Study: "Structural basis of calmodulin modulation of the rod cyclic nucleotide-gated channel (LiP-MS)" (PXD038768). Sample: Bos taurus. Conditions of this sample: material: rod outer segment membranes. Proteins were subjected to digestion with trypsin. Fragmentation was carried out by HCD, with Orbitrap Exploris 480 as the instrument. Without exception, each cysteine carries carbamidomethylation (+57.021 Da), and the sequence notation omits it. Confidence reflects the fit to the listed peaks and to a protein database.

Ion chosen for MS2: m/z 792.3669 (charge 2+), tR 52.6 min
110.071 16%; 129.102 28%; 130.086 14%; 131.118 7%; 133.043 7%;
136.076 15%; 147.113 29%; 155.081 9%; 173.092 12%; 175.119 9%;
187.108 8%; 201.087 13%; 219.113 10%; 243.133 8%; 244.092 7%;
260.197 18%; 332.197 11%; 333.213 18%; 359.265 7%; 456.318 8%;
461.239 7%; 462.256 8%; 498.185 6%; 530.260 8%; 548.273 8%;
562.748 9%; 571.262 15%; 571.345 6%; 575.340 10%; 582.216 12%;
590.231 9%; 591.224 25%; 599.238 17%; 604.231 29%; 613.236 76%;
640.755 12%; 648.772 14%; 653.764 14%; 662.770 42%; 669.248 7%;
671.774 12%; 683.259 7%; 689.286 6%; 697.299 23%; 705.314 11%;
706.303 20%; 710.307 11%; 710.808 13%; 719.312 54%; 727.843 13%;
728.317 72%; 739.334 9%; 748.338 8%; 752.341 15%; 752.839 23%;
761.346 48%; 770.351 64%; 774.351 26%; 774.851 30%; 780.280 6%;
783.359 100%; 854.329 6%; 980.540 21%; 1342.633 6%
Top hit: EALENANTNTEVLK, carrying a calcium ion in place of two protons (+37.947 Da) at an undetermined site
Posterior probability: 0.40
Lower-ranked matches: -
Neutral mass: 1582.719 Da
Ion assignments: 783.359 p-H2O^2 | 147.113 y1 | 129.102 y1-H2O | 260.197 y2 | 130.086 y1-NH3 | 201.087 b2 | 727.843 y13^2 | 173.092 a2 | 359.265 y3 | 780.280 b7 | 571.345 y5-H2O